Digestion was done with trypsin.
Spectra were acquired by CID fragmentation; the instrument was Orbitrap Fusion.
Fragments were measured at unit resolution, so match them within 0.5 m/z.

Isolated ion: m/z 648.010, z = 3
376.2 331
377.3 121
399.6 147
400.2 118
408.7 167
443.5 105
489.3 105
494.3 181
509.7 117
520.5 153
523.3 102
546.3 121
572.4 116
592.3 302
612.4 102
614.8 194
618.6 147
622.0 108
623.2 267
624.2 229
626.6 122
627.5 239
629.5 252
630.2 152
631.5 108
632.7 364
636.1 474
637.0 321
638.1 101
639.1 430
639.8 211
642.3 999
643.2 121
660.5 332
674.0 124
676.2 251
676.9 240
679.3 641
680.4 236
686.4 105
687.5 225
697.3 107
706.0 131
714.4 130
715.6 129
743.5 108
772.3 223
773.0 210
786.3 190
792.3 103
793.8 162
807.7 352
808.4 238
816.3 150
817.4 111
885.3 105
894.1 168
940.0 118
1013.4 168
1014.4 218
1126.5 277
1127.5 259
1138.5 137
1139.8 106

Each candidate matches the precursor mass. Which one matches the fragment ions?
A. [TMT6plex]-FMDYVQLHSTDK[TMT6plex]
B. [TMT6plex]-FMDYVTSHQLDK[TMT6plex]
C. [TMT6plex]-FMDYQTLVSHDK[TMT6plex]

A; [TMT6plex]-FMDYVQLHSTDK[TMT6plex].

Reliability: 99%
Fragment matches: 376.2 [y1]; 592.3 [y3]; 679.3 [y4]; 816.3 [y5]; 660.5 [y9(2+)]; 623.2 [b3]; 786.3 [b4]; 885.3 [b5]; 1013.4 [b6]; 1126.5 [b7]; 632.7 [b8(2+)]; 642.3 [p-18(3+)]; 680.4 [y4 13C]